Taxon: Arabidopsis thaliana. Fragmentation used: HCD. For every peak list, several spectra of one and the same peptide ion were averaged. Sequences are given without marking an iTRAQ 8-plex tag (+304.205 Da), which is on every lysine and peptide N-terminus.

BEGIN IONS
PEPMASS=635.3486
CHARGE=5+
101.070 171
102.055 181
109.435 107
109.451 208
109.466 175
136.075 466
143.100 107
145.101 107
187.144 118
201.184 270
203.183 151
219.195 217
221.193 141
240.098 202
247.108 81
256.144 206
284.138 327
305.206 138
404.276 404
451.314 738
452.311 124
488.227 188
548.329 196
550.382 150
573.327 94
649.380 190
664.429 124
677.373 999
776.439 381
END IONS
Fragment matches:
b4 677.373
y1 451.314
immonium Y 136.075
b1 404.276
b5 776.439
internal PW 284.138
internal PW-CO 256.144
b3 548.329
a4 649.380
internal PWFG 488.227
immonium E 102.055
immonium Q 101.070
y2 550.382
whole tag 305.206
y3 664.429
y1 M+1 452.311
Proposed sequence: VSGEVPWFGIEQEYTLLQQNVK - 0.90
Mods: only the fixed ones | Calculated monoisotopic mass: 3171.7066 Da | Share of listed intensity explained: 72% | Protein: Glutamine synthetase, chloroplastic/mitochondrial (GLN2, Q43127) | Protein's organism: Arabidopsis thaliana | Stretches of unproven order: S2-G3, P6-Q19